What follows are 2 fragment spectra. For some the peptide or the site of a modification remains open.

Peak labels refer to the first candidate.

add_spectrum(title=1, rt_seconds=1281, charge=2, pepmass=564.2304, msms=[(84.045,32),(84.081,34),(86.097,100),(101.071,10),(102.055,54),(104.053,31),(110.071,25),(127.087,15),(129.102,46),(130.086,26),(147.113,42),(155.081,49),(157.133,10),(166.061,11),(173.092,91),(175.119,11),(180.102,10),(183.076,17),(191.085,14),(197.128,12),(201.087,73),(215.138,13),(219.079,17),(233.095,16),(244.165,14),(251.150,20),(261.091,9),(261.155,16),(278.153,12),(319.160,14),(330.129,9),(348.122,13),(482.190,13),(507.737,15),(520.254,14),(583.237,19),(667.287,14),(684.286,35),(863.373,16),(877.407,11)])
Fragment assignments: y1 +K = 147.113, y2 +M = 278.153, y4 +NQ = 520.254, y5 +M[Oxidation] = 667.287, b2 +AE = 201.087, y1-H2O = 129.102, y1-NH3 = 130.086, y7-CH4SO = 863.373, b2-H2O = 183.076, a2 = 173.092, imm E-H2O = 84.045, imm K-NH3 = 84.081, imm Q = 101.071, imm E = 102.055, imm M = 104.053
Putative peptide: AEMEM[Oxidation]NQMK - 0.80; or AEM[Oxidation]EMNQMK - 0.15
The site of the modification is ambiguous.
Neutral mass: 1126.446 Da

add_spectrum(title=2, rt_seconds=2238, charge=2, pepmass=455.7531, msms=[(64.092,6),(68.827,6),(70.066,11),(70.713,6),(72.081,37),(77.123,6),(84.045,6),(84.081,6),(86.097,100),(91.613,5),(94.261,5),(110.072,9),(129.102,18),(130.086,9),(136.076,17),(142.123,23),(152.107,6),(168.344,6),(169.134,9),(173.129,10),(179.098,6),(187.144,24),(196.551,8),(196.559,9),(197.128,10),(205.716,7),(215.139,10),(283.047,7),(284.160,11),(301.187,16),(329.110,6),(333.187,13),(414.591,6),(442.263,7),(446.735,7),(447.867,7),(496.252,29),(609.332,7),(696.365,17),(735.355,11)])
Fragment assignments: y3 +GTR = 333.187, y4 +Y = 496.252, y5 +L = 609.332, y6 +S = 696.365, b2 +LT = 215.139, b2-H2O = 197.128, b3-H2O = 284.160, a2 = 187.144, imm L/I = 86.097, imm Y = 136.076
Putative peptide: LTSLYGTR - 0.99
Chemical formula: C40H67N11O13; Neutral mass: 909.492 Da

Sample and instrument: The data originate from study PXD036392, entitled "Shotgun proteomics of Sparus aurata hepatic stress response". The sample was sourced from Sparus aurata. Enzymatic digestion was performed using trypsin. Spectra were acquired on Q Exactive.